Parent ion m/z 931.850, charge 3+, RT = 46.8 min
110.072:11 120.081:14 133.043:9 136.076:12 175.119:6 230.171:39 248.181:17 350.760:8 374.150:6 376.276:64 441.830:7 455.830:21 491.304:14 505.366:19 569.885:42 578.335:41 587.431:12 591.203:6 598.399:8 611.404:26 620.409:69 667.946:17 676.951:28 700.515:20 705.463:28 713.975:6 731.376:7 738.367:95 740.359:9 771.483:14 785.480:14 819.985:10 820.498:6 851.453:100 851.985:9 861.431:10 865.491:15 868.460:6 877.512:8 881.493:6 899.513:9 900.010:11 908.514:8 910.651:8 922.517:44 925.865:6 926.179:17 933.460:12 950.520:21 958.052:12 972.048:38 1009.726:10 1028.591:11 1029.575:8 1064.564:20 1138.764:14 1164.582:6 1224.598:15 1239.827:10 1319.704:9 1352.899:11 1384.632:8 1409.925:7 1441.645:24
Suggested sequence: [TMT6plex]-K[TMT6plex]LPIVETLGC[Carbamidomethyl]C[Carbamidomethyl]NVIC[Carbamidomethyl]SDK[TMT6plex] (confidence 99%)
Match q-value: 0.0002
Observed mass: 2792.528 Da
Order not fixed by the main ion series: P3-I4
Fragment ions: 133.043 imm(C(cam)), 230.171 cleaved tag, 350.760 b2++, 374.150 int. C[Carbamidomethyl]NV, 376.276 y1, 455.830 b4++, 491.304 y2, 505.366 b5++, 569.885 b6++, 578.335 y3, 587.431 b1, 611.404 b7-H2O++, 620.409 b7++, 667.946 b8-H2O++, 676.951 b8++, 700.515 b2, 705.463 b9++, 738.367 y4, 785.480 b10++, 851.453 y5, 865.491 b11++, 910.651 b4, 922.517 b12++, 926.179 precursor-NH3+++, 950.520 y6, 972.048 b13++, 1009.726 b5, 1028.591 b14++, 1064.564 y7, 1138.764 b6, 1224.598 y8, 1352.899 b8, 1384.632 y9, 1409.925 b9, 1441.645 y10

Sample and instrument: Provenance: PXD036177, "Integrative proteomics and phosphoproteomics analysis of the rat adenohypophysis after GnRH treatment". The sample material stems from Rattus norvegicus. Experimental condition: material: adenohypophysis; multiplexed conditions: negative control and GnRH (gonadorelin) treated. Peptides were generated by digestion with trypsin. Precursors were fragmented using HCD; instrument: Q Exactive HF.